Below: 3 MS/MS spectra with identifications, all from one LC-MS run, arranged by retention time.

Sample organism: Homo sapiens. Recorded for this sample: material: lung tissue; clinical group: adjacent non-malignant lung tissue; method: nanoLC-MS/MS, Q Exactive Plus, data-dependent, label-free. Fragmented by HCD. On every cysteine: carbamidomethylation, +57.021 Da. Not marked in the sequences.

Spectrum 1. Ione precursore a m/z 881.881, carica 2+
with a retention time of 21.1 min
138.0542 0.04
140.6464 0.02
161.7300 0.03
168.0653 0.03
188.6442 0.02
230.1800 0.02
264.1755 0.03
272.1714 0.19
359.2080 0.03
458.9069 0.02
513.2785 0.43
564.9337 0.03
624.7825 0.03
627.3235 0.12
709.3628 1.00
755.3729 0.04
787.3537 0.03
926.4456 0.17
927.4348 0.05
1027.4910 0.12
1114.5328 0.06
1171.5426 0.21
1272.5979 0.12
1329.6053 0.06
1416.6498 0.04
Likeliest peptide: N(deam)SGSSGTGSTGNQNPGSPR (confident, 99%)
Marked peaks:
138.0542 0.04 (?)
140.6464 0.02 (?)
161.7300 0.03 (?)
168.0653 0.03 (?)
188.6442 0.02 (?)
230.1800 0.02 (?)
264.1755 0.03 (?)
272.1714 0.19 (y2)
359.2080 0.03 (y3)
458.9069 0.02 (?)
513.2785 0.43 (y5)
564.9337 0.03 (?)
624.7825 0.03 (?)
627.3235 0.12 (y6)
709.3628 1.00 (?)
755.3729 0.04 (y7)
787.3537 0.03 (?)
926.4456 0.17 (y9)
927.4348 0.05 (?)
1027.4910 0.12 (y10)
1114.5328 0.06 (y11)
1171.5426 0.21 (y12)
1272.5979 0.12 (y13)
1329.6053 0.06 (y14)
1416.6498 0.04 (y15)

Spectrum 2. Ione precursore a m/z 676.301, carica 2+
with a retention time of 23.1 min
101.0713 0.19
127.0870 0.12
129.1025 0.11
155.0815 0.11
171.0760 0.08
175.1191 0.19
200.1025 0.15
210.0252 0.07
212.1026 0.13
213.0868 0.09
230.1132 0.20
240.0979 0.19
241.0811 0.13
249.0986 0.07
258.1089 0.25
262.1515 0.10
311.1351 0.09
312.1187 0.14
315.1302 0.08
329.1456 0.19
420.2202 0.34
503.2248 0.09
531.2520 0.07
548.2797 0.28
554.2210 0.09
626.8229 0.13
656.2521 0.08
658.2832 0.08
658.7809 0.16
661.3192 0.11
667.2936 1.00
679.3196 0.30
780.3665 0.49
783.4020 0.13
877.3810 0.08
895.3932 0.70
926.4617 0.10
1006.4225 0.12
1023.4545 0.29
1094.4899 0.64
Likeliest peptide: QEAQDTMQGTSR (confident, 99%)
Marked peaks:
101.0713 0.19 (a1)
127.0870 0.12 (?)
129.1025 0.11 (?)
155.0815 0.11 (?)
171.0760 0.08 (?)
175.1191 0.19 (y1)
200.1025 0.15 (internal-AQ)
210.0252 0.07 (?)
212.1026 0.13 (?)
213.0868 0.09 (?)
230.1132 0.20 (a2)
240.0979 0.19 (b2-18)
241.0811 0.13 (b2-17)
249.0986 0.07 (?)
258.1089 0.25 (b2)
262.1515 0.10 (y2)
311.1351 0.09 (b3-18)
312.1187 0.14 (b3-17)
315.1302 0.08 (internal-AQD)
329.1456 0.19 (b3)
420.2202 0.34 (y4)
503.2248 0.09 (y9-18^2+)
531.2520 0.07 (y5-17)
548.2797 0.28 (y5)
554.2210 0.09 (b5-18)
626.8229 0.13 (?)
656.2521 0.08 (b6-17)
658.2832 0.08 (?)
658.7809 0.16 (?)
661.3192 0.11 (?)
667.2936 1.00 (prec-18^2+)
679.3196 0.30 (y6)
780.3665 0.49 (y7)
783.4020 0.13 (?)
877.3810 0.08 (y8-18)
895.3932 0.70 (y8)
926.4617 0.10 (?)
1006.4225 0.12 (y9-17)
1023.4545 0.29 (y9)
1094.4899 0.64 (y10)

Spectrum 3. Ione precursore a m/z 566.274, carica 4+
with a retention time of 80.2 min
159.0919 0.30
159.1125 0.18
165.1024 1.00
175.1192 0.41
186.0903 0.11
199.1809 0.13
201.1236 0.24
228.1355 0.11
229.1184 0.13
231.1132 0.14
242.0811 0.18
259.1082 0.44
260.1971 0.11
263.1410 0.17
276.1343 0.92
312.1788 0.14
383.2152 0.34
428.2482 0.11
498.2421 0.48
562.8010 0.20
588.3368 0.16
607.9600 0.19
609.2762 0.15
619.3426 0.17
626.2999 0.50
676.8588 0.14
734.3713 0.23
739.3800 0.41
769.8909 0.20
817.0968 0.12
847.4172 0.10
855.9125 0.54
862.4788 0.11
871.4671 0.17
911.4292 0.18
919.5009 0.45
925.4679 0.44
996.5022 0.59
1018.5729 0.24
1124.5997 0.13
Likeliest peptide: FQFQGDADDLKAWLQDAHR isolated at M+1 (fairly confident, 90%)
Marked peaks:
159.0919 0.30 (Imm-W)
159.1125 0.18 (?)
165.1024 1.00 (?)
175.1192 0.41 (y1)
186.0903 0.11 (?)
199.1809 0.13 (?)
201.1236 0.24 (internal-DL-28)
228.1355 0.11 (?)
229.1184 0.13 (internal-DL)
231.1132 0.14 (?)
242.0811 0.18 (?)
259.1082 0.44 (b2-17)
260.1971 0.11 (?)
263.1410 0.17 (?)
276.1343 0.92 (b2)
312.1788 0.14 (y2)
383.2152 0.34 (y3)
428.2482 0.11 (internal-DLKA)
498.2421 0.48 (y4)
562.8010 0.20 (y9^2+)
588.3368 0.16 (?)
607.9600 0.19 (?)
609.2762 0.15 (y5-17)
619.3426 0.17 (y10^2+)
626.2999 0.50 (y5)
676.8588 0.14 (y11^2+)
734.3713 0.23 (y12^2+)
739.3800 0.41 (y6)
769.8909 0.20 (y13^2+)
817.0968 0.12 (?)
847.4172 0.10 (?)
855.9125 0.54 (y15^2+)
862.4788 0.11 (?)
871.4671 0.17 (?)
911.4292 0.18 (y16-17^2+)
919.5009 0.45 (?)
925.4679 0.44 (y7)
996.5022 0.59 (y8)
1018.5729 0.24 (?)
1124.5997 0.13 (y9)